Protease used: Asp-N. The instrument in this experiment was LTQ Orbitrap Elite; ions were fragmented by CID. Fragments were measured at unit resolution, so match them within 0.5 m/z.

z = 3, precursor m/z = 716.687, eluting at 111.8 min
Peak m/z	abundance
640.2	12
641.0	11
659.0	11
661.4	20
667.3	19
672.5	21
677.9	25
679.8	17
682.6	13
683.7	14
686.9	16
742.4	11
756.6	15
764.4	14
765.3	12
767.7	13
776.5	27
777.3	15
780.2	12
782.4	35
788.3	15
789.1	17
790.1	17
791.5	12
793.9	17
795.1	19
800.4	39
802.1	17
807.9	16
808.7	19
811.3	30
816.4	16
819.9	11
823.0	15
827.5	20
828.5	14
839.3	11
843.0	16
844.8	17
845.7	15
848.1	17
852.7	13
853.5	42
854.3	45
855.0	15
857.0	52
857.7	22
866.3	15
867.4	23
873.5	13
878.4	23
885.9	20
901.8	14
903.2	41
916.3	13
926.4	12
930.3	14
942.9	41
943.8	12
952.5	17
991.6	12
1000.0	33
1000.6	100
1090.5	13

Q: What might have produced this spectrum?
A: DEGTFLRTGLKFAYIGDNM
How sure: very strong

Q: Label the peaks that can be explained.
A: 857.0 b15²⁺, 942.9 b17²⁺, 800.4 b14²⁺ or y14²⁺, 1000.0 b18²⁺, 952.5 y17²⁺, 930.3 y8, 1090.5 b10, 873.5 y15²⁺

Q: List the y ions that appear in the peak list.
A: y8, y15 and y17.

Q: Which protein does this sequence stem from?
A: Uba3-binding protein but2 (but2, P87167), residues 96 to 114.